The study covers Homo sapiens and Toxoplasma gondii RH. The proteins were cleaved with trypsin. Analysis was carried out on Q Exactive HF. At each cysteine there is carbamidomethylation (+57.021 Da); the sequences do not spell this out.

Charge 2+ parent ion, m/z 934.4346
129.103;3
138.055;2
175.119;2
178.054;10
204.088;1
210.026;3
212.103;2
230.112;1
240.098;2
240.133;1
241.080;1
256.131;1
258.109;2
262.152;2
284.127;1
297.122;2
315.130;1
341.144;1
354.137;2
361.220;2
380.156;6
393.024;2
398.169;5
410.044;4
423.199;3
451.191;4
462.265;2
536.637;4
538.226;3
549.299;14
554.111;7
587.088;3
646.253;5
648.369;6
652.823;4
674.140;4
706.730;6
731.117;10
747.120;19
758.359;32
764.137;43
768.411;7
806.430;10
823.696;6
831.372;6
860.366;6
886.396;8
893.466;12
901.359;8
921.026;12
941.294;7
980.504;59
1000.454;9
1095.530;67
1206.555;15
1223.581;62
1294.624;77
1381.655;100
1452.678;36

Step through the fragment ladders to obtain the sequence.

The neutral mass calculated from the precursor m/z 934.4346 and charge 2+ is 1866.855 Da.

With water plus a proton (19.018) as the starting point, the y ladder from the C-terminus reads:
y1 175.119: +156.101 = R
y2 262.152: +87.033 = S
y3 361.220: +99.068 = V
y4 462.265: +101.045 = T
y5 549.299: +87.034 = S
y6 648.369: +99.070 = V
y8 806.430: +158.061 = a gap consistent with A + S, or G + T
y9 893.466: +87.036 = S
y10 980.504: +87.038 = S
y11 1095.530: +115.026 = D
y12 1223.581: +128.051 = Q
y13 1294.624: +71.043 = A
y14 1381.655: +87.031 = S
y15 1452.678: +71.023 = A
Last y ion to whole peptide (MH+): 415.18 = a stretch that the mass alone does not identify

Reading the b ions from the N-terminus, with a proton (1.007) as the start:
b2 258.109: +257.102 = a gap consistent with A + W, or C(+57.02) + P, or E + Q
b3 315.130: +57.021 = G

Between the cleavages of b 315.130 and y 1452.678, by the precursor mass: 101.06 = T

So far the sequence reads [257.102]GTASAQDSS[158.061]VSTVSR, with masses in place of the unread parts.

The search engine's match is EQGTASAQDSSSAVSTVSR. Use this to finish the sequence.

The gap of 257.102 is EQ, calculated 257.101.
The gap of 158.061 is SA, calculated 158.069.
Total: 1866.856 Da calculated, 1866.855 Da from the precursor.

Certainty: 99%
Peak labels: y1 at 175.119, a2 at 230.112, b2-H2O at 240.098, b2-NH3 at 241.080, b2 at 258.109, y2 at 262.152, b3-H2O at 297.122, b3 at 315.130, y3 at 361.220, b4-H2O at 398.169, y4 at 462.265, y5 at 549.299, y6 at 648.369, y8 at 806.430, y9 at 893.466, y10 at 980.504, y11 at 1095.530, y12-NH3 at 1206.555, y12 at 1223.581, y13 at 1294.624, y14 at 1381.655, y15 at 1452.678